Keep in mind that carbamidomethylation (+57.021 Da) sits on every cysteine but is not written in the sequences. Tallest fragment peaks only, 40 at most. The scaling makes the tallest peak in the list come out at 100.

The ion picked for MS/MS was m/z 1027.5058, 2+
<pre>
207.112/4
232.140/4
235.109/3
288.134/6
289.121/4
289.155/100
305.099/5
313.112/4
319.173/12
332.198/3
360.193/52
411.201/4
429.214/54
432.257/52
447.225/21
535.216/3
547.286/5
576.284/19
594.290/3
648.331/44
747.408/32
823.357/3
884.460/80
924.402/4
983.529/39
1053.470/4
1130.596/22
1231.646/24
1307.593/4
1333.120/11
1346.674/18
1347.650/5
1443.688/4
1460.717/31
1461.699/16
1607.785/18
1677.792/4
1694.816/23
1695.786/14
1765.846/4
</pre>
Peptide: [+27.9949]-IFASFNDTFVHVTDLSGR (confidence 0.90)
PTMs: formylation on the N-terminus
Error: +3.2 ppm
Intensity explained: 89%
Bond coverage: 15 of 17
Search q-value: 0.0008
Taxon: Sordaria macrospora
Measured neutral mass: 2052.997 Da
Peak labels:
289.16: b2
884.46: y8
429.21: b4-H2O
432.26: y4
360.19: b3
648.33: y6
983.53: y9
747.41: y7
1460.72: y13
1231.65: y11
1694.82: y15
1130.60: y10
447.23: b4
576.28: b5-H2O
1607.79: y14
1346.67: y12
319.17: y3
547.29: y5
232.14: y2
207.11: SF-CO internal
1443.69: y13-NH3
1053.47: b9-H2O
1765.85: y16
1677.79: y15-NH3
332.20: a3
235.11: SF internal
823.36: b7
594.29: b5

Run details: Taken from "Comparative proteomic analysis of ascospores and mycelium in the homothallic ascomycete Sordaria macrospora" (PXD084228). Sample source (organism): Sordaria macrospora. Recorded for this sample: genotype: wild type; medium: SWG medium. Proteins were subjected to digestion with trypsin. Run on Q Exactive HF, fragmented with HCD.